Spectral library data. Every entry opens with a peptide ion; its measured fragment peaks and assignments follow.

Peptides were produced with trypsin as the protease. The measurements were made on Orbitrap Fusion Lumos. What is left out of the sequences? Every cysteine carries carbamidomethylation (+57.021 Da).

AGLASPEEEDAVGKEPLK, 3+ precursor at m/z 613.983
1440.719 100.0 [y13] / 1527.750 41.4 [y14] / 824.385 36.3 / 290.080 33.4 / 671.408 20.7 [y6] / 1598.788 18.8 [y15] /
357.249 18.7 [y3] / 242.149 18.7 [b3] / 823.382 15.8 / 1214.624 13.3 [y11] / 956.540 12.3 [y9] / 262.085 11.5 /
1085.585 10.9 [y10] / 841.515 9.2 [y8] / 770.477 7.4 [y7] / 227.102 7.4 [internal-PE] / 937.468 7.2 / 403.162 6.8 /
1422.710 6.6 [y13-H2O] / 1343.664 6.5 [y12] / 147.113 6.5 [y1] / 1580.781 6.3 [y15-H2O] / 282.180 6.2 / 443.177 6.0 [internal-SPEE] /
356.145 5.9 [internal-PEE] / 486.291 5.7 [y4] / 468.281 5.7 [y4-H2O] / 600.214 5.5 [internal-PEEED] / 129.102 5.2 [y1-H2O] / 549.269 5.1 /
1509.736 4.9 [y14-H2O] / 1325.657 4.8 [y12-H2O] / 199.107 4.7 [internal-PE-CO] / 485.187 4.5 [internal-PEEE] / 143.118 4.5 [internal-GL-CO] / 381.254 4.2 /
199.072 3.9 / 314.135 3.8 [internal-SPE] / 1821.928 3.6 / 185.092 3.5 [internal-SP] / 375.170 3.5 / 792.395 3.5 /
607.816 3.4 [y11++] / 313.186 3.4 [b4] / 1084.478 3.3 / 838.512 3.3 / 893.437 3.3 / 120.081 3.2 /
171.113 3.2 [internal-GL] / 185.128 3.2 [internal-LA] / 672.838 3.1 / 197.128 3.0 / 159.076 3.0 [internal-AS] / 591.257 2.9 /
770.321 2.9 / 671.256 2.9 [internal-PEEEDA] / 382.212 2.8 [b5-H2O] / 510.255 2.8 / 157.133 2.8 [internal-LA-CO] / 130.086 2.8 [y1-NH3] /
285.191 2.8 [a4] / 333.214 2.8 / 353.253 2.7 / 157.097 2.7 [internal-VG]
Est. probability: 0.99